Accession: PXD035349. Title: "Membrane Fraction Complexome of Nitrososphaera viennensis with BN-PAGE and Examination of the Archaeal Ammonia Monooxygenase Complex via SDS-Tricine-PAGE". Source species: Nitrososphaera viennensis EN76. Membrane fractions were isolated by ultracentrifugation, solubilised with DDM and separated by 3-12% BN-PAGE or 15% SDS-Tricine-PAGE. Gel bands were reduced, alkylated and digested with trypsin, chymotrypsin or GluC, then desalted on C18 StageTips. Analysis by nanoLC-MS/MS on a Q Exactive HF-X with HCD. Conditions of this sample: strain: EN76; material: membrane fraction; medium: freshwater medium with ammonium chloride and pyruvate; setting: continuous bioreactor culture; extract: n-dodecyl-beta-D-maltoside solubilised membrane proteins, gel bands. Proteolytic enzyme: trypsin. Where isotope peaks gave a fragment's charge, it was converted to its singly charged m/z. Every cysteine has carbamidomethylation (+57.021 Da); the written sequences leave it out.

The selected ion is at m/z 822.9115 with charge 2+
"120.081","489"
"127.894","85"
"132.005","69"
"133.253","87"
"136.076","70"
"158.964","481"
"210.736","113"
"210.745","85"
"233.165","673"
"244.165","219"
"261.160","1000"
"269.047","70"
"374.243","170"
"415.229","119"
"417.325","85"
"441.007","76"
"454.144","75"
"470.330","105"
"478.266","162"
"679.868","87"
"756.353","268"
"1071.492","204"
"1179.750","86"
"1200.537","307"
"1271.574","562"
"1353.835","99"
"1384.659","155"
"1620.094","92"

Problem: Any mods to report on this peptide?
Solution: Modifications to report: none.

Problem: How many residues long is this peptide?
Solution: Number of residues: 14.

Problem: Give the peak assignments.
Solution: 244.165: y2; 478.266: y4; 756.353: y6; 1071.492: y9; 1200.537: y10; 1271.574: y11; 1384.659: y12; 261.160: b2; 374.243: b3; 233.165: a2; 120.081: immonium F; 136.076: immonium Y

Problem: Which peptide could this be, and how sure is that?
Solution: FLIAESDIYDSFPK, very strong

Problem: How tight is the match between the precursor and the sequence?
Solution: That is an error of +0.1 ppm, since the calculated m/z is 822.9114.